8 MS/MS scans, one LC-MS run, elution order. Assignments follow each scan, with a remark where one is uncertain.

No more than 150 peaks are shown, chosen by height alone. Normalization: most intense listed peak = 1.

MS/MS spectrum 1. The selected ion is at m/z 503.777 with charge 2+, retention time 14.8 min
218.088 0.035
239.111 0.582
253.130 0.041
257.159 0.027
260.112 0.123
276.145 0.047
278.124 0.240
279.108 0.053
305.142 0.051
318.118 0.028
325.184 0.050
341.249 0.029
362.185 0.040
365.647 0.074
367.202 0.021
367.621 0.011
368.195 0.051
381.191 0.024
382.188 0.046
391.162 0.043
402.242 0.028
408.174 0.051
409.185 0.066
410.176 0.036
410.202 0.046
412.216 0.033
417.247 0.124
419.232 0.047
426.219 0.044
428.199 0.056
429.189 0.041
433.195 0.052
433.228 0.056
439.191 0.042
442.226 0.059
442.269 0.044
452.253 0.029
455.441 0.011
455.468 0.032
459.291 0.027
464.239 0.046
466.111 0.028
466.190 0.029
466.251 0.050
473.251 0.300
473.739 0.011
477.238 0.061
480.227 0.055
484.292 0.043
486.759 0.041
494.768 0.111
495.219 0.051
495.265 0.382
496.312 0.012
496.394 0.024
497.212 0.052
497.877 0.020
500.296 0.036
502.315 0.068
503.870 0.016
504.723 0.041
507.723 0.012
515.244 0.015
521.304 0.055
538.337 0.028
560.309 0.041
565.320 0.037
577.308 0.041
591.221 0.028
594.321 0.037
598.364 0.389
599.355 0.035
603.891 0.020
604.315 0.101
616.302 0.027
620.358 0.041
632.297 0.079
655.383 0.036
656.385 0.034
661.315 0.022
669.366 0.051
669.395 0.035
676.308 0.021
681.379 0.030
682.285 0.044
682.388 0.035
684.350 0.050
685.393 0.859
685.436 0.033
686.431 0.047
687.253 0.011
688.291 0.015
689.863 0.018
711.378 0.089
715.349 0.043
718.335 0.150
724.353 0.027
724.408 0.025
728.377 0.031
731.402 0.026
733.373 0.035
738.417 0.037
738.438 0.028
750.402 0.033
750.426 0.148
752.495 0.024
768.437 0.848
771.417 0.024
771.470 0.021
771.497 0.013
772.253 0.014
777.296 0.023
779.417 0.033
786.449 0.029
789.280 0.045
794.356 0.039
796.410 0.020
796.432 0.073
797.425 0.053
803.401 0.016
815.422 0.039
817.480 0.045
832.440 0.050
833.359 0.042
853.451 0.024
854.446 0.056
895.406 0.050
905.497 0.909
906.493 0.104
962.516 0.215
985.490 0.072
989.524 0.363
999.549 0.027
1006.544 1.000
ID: THT(-h2o)SPVQVR
Conf.: fairly confident
Lower-ranked matches: nothing close
Molecular formula: C43H71N15O13
Share of listed intensity explained: 50%
Cleavages seen: 7 of 8
Annotation: 239.111: b2; 257.159: y2-NH3; 381.191: a4; 402.242: y3; 409.185: b4; 484.292: y4-NH3; 494.768: parent-H2O 2+; 495.265: parent-NH3 2+; 598.364: y5; 685.393: y6; 715.349: b7-H2O; 733.373: b7; 750.426: y7-H2O; 768.437: y7; 832.440: b8; 905.497: y8; 906.493: y8 M+1; 1006.544: parent

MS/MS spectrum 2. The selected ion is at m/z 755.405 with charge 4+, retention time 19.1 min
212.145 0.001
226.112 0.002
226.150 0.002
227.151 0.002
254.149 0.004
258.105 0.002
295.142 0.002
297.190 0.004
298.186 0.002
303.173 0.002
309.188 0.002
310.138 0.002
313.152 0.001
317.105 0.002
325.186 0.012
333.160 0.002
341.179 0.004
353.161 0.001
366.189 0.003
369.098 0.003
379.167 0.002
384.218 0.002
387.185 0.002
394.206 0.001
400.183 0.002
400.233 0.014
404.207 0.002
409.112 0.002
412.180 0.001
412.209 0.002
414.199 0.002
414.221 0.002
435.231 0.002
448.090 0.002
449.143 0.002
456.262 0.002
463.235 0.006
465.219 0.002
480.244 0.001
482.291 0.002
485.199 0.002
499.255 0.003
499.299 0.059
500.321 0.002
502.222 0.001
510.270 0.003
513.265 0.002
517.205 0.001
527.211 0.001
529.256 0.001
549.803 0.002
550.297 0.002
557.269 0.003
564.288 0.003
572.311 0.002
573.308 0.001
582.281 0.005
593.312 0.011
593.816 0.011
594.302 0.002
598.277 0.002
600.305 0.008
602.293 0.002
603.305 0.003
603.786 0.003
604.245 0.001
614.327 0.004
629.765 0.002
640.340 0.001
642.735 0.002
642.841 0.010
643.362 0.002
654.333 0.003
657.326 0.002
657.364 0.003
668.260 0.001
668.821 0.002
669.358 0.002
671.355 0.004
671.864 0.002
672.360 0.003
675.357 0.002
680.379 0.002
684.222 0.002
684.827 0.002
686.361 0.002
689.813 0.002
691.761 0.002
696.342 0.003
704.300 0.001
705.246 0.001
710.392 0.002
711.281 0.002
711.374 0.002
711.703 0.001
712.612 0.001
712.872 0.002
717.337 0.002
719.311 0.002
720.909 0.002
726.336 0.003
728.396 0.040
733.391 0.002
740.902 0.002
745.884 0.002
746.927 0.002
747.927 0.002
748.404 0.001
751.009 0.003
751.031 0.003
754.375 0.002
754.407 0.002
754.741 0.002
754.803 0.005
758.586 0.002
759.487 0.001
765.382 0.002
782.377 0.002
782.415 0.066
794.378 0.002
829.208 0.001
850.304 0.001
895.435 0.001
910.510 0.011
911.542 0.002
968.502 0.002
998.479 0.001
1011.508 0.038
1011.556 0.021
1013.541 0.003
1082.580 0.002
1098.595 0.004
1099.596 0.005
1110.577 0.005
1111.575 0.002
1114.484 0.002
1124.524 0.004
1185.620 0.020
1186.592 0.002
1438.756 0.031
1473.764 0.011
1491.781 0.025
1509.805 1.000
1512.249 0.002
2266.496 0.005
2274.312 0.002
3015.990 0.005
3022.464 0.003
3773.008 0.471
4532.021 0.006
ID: LLDGDQVISM(ox)AVLRSVDATPAERAAYLK
Conf.: doubtful
Lower-ranked matches: nothing close
Annotation: 341.179: ATPA internal; 387.185: VDAT internal; 400.183: GDQV internal; 1473.764: y14-H2O; 1491.781: y14; 1509.805: b14-H2O

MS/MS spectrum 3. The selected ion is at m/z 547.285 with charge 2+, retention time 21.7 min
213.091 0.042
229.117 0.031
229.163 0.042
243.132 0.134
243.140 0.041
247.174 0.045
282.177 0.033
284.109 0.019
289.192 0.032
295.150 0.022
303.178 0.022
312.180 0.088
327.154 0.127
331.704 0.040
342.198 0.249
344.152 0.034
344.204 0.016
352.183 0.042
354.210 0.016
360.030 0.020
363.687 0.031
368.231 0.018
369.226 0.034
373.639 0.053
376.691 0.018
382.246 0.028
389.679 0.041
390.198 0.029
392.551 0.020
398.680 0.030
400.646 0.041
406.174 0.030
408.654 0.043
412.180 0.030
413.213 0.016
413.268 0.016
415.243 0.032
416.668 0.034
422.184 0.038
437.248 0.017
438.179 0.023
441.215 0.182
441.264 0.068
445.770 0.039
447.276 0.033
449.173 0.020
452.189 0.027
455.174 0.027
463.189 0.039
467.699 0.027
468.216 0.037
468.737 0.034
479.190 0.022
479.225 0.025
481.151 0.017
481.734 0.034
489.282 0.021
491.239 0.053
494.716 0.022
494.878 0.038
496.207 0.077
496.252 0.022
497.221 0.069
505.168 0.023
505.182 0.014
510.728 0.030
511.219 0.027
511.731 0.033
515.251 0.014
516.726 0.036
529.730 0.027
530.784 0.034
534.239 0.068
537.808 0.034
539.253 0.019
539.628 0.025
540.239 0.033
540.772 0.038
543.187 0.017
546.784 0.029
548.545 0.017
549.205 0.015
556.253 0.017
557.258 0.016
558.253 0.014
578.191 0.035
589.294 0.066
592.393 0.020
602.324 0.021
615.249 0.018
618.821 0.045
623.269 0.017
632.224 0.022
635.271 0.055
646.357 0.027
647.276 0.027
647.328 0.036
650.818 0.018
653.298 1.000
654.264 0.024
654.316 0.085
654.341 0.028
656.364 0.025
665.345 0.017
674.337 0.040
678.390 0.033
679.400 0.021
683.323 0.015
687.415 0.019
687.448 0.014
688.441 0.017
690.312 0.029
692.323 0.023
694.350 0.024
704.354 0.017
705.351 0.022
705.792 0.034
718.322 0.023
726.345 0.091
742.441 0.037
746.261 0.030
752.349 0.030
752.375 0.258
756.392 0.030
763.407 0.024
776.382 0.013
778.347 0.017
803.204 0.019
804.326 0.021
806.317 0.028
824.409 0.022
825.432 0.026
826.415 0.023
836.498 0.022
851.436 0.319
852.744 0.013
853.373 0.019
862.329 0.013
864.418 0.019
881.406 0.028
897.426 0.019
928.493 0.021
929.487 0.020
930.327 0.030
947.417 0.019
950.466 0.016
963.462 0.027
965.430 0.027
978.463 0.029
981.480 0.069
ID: LEVVPDEHR
Conf.: fairly confident
Lower-ranked matches: nothing close
Molecular formula: C47H76N14O16
Share of listed intensity explained: 40%
Cleavages seen: 6 of 8
Annotation: 229.117: EV internal; 243.132: b2; 295.150: y2-NH3; 312.180: y2; 327.154: y5 2+; 342.198: b3; 376.691: y6 2+; 441.215: y3; 441.264: b4; 479.190: PDEH internal; 481.734: y8-H2O 2+; 556.253: y4; 653.298: y5; 752.375: y6; 851.436: y7; 963.462: y8-NH3

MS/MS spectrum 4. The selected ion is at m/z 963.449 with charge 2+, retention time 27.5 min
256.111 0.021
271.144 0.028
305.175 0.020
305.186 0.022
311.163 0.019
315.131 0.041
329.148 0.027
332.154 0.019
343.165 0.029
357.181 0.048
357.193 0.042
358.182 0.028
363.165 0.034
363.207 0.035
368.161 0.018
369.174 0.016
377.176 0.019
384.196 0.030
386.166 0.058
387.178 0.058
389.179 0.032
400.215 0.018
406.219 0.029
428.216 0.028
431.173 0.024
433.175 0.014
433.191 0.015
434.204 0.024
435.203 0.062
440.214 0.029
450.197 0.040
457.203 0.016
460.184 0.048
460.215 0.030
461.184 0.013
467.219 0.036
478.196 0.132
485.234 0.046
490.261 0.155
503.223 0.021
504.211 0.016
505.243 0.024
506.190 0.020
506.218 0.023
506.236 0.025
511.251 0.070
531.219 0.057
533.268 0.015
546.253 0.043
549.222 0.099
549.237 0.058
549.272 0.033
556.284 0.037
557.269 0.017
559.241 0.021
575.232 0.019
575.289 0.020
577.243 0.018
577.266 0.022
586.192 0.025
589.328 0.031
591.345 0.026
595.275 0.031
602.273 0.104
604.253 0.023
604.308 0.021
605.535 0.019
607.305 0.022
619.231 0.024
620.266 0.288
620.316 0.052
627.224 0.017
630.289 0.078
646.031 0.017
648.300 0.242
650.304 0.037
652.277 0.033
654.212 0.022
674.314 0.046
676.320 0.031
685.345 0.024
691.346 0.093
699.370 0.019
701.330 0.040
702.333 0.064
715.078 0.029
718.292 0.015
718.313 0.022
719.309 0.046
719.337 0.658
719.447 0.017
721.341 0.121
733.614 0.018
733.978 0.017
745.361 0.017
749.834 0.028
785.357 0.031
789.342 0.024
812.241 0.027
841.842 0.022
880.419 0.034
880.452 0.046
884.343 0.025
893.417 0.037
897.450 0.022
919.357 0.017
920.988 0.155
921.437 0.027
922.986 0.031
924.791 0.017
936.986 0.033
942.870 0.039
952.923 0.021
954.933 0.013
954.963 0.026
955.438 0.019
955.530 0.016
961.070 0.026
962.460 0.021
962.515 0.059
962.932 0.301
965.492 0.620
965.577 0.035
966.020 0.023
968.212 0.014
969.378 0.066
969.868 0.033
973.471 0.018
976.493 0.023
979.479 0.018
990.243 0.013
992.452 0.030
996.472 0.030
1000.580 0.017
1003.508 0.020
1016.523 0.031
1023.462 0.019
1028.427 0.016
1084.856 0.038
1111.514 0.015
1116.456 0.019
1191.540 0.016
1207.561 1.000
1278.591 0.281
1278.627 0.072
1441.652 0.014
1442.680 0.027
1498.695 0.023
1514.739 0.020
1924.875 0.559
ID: AAVDAGYAPN(deam)DYQVGQTGK
Conf.: leaning
Lower-ranked matches: AAVDAGYAPNDYQ(deam)VGQTGK [doubtful]
Too few site-determining ions to place the modification firmly.
Annotation, assuming the first: 305.186: y3; 357.181: b4; 363.165: AGYA internal; 428.216: b5; 467.219: b6-H2O; 485.234: b6; 490.261: y5; 589.328: y6; 595.275: y11-H2O 2+; 630.289: b7-H2O; 648.300: b7; 691.346: a8; 699.370: y7-H2O; 701.330: b8-H2O; 719.337: b8; 721.341: y13 2+; 749.834: y14 2+; 785.357: y15 2+; 880.452: y8; 954.933: parent-NH3 2+; 955.438: parent-NH3 2+ M+1; 1028.427: b11-H2O; 1207.561: y11; 1278.591: y12; 1441.652: y13; 1498.695: y14

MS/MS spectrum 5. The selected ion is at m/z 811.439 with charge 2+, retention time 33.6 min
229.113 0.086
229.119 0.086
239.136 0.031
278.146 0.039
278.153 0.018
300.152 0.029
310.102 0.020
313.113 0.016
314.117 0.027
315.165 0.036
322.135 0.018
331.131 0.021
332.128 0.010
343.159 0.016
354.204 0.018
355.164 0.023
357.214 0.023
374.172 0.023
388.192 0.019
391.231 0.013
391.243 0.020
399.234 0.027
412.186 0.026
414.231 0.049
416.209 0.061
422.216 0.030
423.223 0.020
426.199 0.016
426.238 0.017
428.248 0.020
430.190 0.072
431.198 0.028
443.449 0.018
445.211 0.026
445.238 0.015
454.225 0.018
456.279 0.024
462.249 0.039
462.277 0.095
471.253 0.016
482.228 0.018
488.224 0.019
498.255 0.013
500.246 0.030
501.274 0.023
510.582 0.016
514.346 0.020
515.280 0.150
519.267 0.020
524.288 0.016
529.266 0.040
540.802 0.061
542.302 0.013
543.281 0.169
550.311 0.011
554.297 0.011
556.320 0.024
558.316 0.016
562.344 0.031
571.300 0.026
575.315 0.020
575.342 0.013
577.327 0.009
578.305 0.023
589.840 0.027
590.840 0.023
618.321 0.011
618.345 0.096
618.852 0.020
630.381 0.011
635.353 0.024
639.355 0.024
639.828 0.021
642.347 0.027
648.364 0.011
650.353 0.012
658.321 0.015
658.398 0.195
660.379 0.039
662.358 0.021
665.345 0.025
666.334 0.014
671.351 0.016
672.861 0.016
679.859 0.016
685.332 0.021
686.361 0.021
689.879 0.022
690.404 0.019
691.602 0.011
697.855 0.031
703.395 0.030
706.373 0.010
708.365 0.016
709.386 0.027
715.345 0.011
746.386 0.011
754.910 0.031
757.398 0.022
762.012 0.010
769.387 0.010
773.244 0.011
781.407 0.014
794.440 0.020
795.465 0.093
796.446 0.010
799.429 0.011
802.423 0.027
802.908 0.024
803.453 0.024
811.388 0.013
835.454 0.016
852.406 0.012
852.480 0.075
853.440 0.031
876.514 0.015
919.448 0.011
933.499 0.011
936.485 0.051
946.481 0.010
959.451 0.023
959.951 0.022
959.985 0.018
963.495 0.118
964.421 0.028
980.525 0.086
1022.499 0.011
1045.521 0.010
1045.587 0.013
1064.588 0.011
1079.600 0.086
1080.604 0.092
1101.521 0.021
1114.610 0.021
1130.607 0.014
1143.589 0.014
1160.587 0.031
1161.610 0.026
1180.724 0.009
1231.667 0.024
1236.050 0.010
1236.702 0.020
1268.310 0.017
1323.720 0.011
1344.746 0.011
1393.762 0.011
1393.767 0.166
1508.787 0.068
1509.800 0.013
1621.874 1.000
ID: LDASGVVQGHPVALMK
Conf.: confident
Lower-ranked matches: nothing close
Molecular formula: C71H120N20O21S
Share of listed intensity explained: 55%
Cleavages seen: 13 of 15
Annotation: 229.119: b2; 278.153: y2; 300.152: b3; 315.165: ASGV internal; 391.243: y3; 422.216: VQGH internal; 426.199: b5-H2O; 462.277: y4; 515.280: a6; 543.281: b6; 589.840: y11 2+; 618.345: y12 2+; 642.347: b7; 658.398: y6; 672.861: b14 2+; 746.386: y15-NH3 2+; 754.910: y15 2+; 795.465: y7; 802.423: parent-H2O 2+; 835.454: y8-NH3; 852.480: y8; 946.481: b10-H2O; 963.495: y9-NH3; 980.525: y9; 1079.600: y10; 1080.604: y10 M+1; 1143.589: b12-NH3; 1160.587: b12; 1231.667: b13; 1344.746: b14; 1393.767: y14; 1508.787: y15; 1509.800: y15 M+1; 1621.874: parent

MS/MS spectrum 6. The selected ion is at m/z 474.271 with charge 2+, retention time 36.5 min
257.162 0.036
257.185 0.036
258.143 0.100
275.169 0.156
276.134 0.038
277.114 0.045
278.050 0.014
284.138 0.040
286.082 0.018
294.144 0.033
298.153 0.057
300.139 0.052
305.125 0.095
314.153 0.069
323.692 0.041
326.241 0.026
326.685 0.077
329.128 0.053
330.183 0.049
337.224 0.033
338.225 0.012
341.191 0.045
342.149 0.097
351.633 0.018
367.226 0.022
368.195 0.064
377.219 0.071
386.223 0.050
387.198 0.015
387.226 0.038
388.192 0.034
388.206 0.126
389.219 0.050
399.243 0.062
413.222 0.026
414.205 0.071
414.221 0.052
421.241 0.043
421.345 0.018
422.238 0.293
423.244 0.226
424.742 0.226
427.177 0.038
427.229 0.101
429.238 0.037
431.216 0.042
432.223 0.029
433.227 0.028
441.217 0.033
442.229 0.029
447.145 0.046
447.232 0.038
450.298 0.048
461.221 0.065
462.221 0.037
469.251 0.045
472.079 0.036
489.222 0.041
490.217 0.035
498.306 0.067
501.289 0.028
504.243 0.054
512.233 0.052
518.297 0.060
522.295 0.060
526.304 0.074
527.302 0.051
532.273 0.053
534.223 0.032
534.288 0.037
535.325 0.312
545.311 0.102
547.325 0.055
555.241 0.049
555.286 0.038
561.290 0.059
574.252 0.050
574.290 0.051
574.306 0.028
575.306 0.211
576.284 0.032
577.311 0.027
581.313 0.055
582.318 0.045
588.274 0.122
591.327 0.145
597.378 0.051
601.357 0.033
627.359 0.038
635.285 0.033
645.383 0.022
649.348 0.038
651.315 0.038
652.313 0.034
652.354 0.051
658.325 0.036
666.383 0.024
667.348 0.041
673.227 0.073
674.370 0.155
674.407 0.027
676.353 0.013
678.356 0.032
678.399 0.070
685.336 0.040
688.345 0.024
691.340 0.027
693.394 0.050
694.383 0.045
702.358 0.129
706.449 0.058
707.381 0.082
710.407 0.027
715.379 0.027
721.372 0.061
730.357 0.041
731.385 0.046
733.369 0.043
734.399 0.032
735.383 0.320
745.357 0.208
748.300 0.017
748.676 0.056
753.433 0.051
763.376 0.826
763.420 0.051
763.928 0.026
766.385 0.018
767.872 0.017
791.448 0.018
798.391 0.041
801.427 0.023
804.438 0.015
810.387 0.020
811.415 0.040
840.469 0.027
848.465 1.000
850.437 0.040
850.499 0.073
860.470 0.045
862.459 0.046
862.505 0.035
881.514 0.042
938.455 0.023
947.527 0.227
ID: VLS(-h2o)MIFQK
Conf.: fairly confident
Lower-ranked matches: nothing close
Molecular formula: C45H74N10O10S
Share of listed intensity explained: 29%
Cleavages seen: 6 of 7
Annotation: 257.162: y2-H2O; 258.143: y2-NH3; 275.169: y2; 314.153: LS(-h2o)M internal; 368.195: y6 2+; 389.219: IFQ internal; 413.222: b4; 422.238: y3; 424.742: y7 2+; 461.221: S(-h2o)MIF internal; 462.221: S(-h2o)MIF internal M+1; 498.306: a5; 518.297: y4-NH3; 526.304: b5; 535.325: y4; 735.383: y6; 801.427: b7; 848.465: y7

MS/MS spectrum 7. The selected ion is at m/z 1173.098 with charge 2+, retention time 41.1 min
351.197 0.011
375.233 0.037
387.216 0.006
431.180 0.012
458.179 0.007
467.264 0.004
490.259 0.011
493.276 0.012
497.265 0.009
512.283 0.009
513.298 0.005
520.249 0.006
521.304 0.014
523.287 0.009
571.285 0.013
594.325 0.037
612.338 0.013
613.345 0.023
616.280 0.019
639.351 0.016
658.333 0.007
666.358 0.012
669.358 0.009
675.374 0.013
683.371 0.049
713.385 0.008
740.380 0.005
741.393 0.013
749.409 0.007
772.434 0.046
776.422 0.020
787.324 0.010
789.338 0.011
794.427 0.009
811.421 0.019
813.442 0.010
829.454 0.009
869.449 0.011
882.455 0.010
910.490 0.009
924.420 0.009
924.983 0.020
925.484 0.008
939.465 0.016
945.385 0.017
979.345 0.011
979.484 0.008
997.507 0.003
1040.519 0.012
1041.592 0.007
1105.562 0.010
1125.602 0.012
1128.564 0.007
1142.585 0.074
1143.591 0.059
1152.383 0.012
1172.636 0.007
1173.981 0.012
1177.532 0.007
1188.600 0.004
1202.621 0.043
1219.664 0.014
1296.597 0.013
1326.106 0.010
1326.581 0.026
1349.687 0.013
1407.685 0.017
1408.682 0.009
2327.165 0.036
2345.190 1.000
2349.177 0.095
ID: GPITTAAAGAQGFPGFQ(deam)PSNVLSR
Conf.: fairly confident
Lower-ranked matches: nothing close
Molecular formula: C104H161N29O33
Share of listed intensity explained: 61%
Cleavages seen: 10 of 23
Annotation: 351.197: b4-H2O; 375.233: y3; 523.287: b6-H2O; 594.325: b7-H2O; 612.338: b7; 675.374: y6; 683.371: b8; 740.380: b9; 772.434: y7; 811.421: b10; 979.484: b12-NH3; 1105.562: y10; 1202.621: y11; 1349.687: y12; 2345.190: parent

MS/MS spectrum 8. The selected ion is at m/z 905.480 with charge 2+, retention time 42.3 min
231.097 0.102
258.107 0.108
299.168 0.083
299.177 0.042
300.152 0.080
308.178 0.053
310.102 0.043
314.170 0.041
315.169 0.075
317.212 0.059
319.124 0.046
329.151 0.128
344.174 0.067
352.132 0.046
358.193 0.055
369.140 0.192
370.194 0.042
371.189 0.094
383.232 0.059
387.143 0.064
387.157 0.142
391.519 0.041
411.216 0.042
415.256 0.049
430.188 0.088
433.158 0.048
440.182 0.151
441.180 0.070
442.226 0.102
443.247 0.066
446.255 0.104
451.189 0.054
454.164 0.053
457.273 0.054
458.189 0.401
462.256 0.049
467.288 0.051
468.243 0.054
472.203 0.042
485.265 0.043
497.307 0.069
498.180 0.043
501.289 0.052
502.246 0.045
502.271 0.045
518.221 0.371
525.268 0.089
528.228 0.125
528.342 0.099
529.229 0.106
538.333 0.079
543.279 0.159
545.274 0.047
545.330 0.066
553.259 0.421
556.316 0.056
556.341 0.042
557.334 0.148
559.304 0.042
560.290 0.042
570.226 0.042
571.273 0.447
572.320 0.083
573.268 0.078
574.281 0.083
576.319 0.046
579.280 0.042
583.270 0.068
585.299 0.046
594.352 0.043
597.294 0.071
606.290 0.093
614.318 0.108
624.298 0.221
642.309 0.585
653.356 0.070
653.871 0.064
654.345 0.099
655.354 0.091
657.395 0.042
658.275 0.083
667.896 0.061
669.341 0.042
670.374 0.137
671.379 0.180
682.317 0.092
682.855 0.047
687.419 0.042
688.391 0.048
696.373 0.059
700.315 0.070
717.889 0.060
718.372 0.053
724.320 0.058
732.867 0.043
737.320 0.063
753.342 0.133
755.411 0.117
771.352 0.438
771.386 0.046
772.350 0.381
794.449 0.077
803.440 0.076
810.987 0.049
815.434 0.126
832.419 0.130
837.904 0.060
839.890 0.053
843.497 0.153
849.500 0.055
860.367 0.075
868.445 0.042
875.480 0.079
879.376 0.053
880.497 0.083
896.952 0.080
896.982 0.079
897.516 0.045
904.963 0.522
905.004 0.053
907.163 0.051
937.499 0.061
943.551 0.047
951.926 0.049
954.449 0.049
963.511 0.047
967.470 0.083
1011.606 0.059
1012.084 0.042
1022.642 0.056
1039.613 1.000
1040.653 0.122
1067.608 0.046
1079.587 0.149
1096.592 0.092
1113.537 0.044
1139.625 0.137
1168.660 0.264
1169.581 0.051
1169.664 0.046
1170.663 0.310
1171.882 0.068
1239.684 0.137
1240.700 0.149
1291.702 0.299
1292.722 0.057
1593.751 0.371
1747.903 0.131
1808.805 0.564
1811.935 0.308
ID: Q(deam)AADALAEPVGQIVEAVK
Conf.: confident
Lower-ranked matches: nothing close
Molecular formula: C79H132N20O28
Share of listed intensity explained: 36%
Cleavages seen: 8 of 17
Annotation: 258.107: AAD internal; 314.170: LAE internal; 369.140: b4-H2O; 387.157: b4; 440.182: b5-H2O; 446.255: y4; 458.189: b5; 543.279: a6; 545.330: y5; 553.259: b6-H2O; 571.273: b6; 576.319: y11-NH3 2+; 614.318: a7; 624.298: b7-H2O; 642.309: b7; 667.896: y13-H2O 2+; 753.342: b8-H2O; 771.352: b8; 772.350: b8 M+1; 843.497: y8; 896.982: parent-NH3 2+; 967.470: b10; 1039.613: y10; 1168.660: y11; 1169.664: y11 M+1; 1239.684: y12

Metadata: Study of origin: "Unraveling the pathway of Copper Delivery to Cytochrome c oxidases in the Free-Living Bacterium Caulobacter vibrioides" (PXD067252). The sample material stems from Caulobacter vibrioides NA1000. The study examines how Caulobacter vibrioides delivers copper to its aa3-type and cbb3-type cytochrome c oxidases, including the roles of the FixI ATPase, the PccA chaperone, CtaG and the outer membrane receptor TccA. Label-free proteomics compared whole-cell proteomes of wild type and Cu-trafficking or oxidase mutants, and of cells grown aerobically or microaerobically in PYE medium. Cleaved with trypsin. The mass spectrometer was timsTOF Pro.